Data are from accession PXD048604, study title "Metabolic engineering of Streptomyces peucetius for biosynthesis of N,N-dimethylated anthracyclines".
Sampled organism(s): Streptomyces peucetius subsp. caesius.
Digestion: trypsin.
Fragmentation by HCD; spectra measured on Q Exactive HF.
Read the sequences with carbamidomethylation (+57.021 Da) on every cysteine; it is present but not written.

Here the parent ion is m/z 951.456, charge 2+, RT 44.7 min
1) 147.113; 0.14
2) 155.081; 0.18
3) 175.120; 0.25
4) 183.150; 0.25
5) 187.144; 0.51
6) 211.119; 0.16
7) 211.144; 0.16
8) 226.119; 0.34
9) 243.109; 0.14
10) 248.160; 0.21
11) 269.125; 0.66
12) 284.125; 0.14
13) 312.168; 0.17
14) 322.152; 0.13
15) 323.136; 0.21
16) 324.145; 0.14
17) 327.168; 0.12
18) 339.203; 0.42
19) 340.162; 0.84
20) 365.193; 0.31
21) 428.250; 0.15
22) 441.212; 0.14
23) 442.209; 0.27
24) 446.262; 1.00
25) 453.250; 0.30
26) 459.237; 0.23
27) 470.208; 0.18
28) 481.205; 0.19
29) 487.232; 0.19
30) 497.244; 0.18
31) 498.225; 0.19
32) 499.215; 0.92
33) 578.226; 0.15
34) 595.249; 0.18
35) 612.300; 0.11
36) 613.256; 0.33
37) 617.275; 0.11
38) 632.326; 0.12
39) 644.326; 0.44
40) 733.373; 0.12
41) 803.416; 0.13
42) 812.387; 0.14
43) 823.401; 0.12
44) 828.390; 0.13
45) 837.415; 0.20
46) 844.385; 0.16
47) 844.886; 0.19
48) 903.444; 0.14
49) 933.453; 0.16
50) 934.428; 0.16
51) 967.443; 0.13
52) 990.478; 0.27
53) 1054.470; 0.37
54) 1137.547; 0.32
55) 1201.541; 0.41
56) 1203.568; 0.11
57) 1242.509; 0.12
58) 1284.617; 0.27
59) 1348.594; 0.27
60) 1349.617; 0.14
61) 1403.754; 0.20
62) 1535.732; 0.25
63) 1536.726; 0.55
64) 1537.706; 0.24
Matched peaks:
147.113 y(1) +K
248.160 y(2) +T
446.262 y(4) +PT
632.326 y(6) +GE
733.373 y(7) +T
967.443 y(9) +SM(+15.99)
1054.470 y(10) +S
1201.541 y(11) +F
844.385 y(16)(2+)
428.250 y(4)-H2O
903.444 y(9)-CH4SO
990.478 y(10)-CH4SO
1137.547 y(11)-CH4SO
1284.617 y(12)-CH4SO
812.387 y(16)-CH4SO(2+)
187.144 a(2)
243.109 internal-GNA
269.125 internal-PGN
284.125 internal-GEP
340.162 internal-PGNA
487.232 internal-PGNAF
844.886 y(16)(2+) isotope
Possible sequences:
1) TIPGNAFFSSM(+15.99)TGEPTTK [0.99]
Modified residues: oxidation on M11
Molecular formula: C83H128N20O29S
Calculated monoisotopic mass: 1900.8877 Da
Explained intensity: 41%
Bonds covered: 9 of 17
Precursor neutral mass: 1900.897 Da
Stretches of unproven order: T1-I2, P3-F7, S10-M11, G13-E14, P15-T16